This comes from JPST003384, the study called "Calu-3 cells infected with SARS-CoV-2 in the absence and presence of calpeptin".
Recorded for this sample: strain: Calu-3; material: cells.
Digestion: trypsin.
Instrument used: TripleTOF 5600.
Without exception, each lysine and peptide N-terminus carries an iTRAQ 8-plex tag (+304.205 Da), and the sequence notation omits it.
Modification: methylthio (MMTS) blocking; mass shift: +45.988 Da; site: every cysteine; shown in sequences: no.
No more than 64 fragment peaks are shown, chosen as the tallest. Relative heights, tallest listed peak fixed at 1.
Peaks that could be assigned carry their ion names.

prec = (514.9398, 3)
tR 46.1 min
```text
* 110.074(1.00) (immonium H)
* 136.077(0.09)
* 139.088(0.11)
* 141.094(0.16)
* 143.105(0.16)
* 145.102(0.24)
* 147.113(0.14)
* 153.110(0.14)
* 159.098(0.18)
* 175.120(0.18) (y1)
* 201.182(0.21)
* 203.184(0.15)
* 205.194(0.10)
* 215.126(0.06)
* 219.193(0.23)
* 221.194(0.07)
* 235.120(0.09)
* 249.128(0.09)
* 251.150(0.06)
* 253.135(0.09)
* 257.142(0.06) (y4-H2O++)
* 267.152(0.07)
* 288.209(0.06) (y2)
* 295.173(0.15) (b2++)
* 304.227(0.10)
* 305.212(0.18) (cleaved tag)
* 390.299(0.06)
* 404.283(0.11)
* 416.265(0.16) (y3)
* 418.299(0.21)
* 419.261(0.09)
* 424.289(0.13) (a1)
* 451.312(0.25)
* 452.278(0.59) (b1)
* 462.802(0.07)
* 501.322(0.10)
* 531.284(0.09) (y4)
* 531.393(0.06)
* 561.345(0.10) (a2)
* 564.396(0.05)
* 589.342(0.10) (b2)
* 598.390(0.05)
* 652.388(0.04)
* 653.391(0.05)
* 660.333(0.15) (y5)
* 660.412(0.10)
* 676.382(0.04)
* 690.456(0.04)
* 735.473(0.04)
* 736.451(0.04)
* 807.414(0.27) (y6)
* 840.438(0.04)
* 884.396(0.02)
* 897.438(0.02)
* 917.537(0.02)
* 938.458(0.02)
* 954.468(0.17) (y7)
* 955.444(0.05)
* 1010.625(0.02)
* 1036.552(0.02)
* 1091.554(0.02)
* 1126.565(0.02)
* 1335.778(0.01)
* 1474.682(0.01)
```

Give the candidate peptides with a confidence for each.
FHFFEDQLR - very high, 99%